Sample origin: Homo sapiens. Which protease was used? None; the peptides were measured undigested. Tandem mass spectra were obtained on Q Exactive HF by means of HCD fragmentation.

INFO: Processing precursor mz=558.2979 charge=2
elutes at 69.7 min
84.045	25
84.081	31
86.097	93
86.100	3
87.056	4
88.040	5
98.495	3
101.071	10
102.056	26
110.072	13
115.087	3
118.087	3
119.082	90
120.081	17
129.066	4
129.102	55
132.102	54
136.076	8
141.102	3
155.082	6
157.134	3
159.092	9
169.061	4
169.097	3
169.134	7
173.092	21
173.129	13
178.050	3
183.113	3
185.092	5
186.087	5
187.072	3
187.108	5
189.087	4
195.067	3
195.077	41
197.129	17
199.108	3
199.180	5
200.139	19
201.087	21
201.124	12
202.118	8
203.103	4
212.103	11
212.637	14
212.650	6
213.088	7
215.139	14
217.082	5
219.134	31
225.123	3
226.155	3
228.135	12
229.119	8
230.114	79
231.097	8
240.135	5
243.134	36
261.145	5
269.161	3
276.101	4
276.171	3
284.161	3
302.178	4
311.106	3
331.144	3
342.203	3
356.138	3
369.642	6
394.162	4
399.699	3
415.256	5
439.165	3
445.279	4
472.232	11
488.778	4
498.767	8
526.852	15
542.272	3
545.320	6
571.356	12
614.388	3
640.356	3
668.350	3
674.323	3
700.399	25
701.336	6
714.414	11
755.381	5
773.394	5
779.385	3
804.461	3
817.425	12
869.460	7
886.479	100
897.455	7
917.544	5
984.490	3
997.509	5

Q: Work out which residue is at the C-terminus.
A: Leucine or isoleucine (L/I)

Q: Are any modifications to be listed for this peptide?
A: No modification to report.

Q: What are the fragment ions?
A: 132.10 is y1, 219.13 is y2, 415.26 is y4, 571.36 is y5, 700.40 is y6, 886.48 is y7, 230.11 is b2, 701.34 is b5, 399.70 is b6++, 897.46 is b7, 984.49 is b8, 201.12 is y2-H2O, 869.46 is y7-NH3, 997.51 is y8-NH3, 498.77 is y8-H2O++, 212.10 is b2-H2O, 213.09 is b2-NH3, 202.12 is a2, 284.16 is int PVS, 472.23 is int WER, 84.05 is E-H2O immonium, 86.10 is L/I immonium, 101.07 is Q immonium, 102.06 is E immonium, 159.09 is W immonium

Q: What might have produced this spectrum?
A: TQWERPVSI
Confidence in the match: 99%

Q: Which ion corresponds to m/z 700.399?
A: m/z 700.399 is assigned as y6, that is, the last 6 residues (ERPVSI), charge 1+.

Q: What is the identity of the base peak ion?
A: m/z 886.479 = y7; the last 7 residues (WERPVSI), charge 1+.

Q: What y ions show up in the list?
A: y1, y2, y4, y5, y6 and y7.